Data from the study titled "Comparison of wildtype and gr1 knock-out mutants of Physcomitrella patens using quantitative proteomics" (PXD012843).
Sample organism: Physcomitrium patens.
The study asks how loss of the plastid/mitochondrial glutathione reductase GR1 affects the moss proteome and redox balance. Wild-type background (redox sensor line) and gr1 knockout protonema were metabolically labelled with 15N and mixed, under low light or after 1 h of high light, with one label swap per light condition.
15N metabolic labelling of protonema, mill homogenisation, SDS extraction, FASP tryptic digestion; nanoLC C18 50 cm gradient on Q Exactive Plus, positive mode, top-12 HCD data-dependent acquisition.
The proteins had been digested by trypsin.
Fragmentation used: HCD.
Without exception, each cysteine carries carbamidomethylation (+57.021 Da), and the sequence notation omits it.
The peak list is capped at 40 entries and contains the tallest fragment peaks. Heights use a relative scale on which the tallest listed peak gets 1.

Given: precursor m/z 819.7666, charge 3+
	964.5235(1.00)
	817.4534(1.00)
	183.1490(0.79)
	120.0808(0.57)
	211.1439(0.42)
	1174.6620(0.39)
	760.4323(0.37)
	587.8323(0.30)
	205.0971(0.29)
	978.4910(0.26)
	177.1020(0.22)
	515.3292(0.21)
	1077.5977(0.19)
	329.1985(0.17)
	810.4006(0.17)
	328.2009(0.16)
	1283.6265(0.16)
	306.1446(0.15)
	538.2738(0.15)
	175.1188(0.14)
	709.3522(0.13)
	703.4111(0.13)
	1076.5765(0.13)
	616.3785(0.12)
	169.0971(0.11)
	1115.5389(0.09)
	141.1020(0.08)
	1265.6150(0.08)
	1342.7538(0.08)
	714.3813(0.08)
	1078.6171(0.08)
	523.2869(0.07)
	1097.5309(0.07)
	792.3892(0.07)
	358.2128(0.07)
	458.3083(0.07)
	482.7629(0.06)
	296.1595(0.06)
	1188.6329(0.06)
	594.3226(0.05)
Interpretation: GFTPPTLNADTPAPIFGGSTGGLLR
Est. probability: 99%
Competing matches: n/a
Mods: none | Formula: C111H173N29O34 | Share of listed intensity explained: 86% | Cleavages seen: 14 of 24 | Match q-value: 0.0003 | Precursor neutral mass: 2456.278 Da | Order not shown by the fragments: G1-F2, P4-L7, N8-T11, P12-A13, G22-L24
Ions assigned:
175.12  y(1)
458.31  y(4)
515.33  y(5)
616.38  y(6)
703.41  y(7)
760.43  y(8)
817.45  y(9)
964.52  y(10)
482.76  y(10)^2
1077.60  y(11)
1174.66  y(12)
587.83  y(12)^2
1342.75  y(14)
1076.58  y(22)^2
205.10  b(2)
306.14  b(3)
714.38  b(7)
1115.54  b(11)
1283.63  b(13)
1097.53  b(11)-H2O
1265.62  b(13)-H2O
177.10  a(2)
141.10  int. PA-CO
169.10  int. PA
183.15  int. PI-CO
211.14  int. PI
296.16  int. TPP
358.21  int. PIF
523.29  int. PPTLN
594.32  int. PPTLNA
120.08  imm(F)